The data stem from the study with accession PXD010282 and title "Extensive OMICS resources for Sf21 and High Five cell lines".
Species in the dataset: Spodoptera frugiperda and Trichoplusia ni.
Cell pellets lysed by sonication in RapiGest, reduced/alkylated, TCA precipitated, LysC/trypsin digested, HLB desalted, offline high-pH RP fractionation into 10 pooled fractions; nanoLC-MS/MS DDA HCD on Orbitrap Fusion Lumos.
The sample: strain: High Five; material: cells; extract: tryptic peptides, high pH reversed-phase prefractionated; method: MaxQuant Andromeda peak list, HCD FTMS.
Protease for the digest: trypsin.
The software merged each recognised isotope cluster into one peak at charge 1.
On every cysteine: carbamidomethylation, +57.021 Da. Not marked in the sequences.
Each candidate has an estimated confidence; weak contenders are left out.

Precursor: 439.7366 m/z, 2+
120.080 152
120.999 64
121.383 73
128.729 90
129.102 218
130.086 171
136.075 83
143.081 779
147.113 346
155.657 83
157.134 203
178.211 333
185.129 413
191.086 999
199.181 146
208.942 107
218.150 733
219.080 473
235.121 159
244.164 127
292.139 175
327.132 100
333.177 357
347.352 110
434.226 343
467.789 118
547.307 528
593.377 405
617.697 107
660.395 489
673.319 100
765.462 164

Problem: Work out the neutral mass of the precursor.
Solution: The neutral mass is 877.459 Da, from (m/z − 1.00728) × 2.

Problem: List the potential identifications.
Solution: SMILTN[Deamidated]AK - confident

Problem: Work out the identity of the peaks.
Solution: 191.086 a2 | 218.150 y2 | 547.307 y5 | 660.395 y6 | 219.080 b2 | 333.177 y3 | 147.113 y1 | 434.226 y4 | 129.102 y1-H2O | 130.086 y1-NH3

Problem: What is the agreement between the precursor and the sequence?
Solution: Using the theoretical m/z of 439.7362, one obtains an error of +0.8 ppm.

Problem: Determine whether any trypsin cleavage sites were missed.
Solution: Missed sites: 0.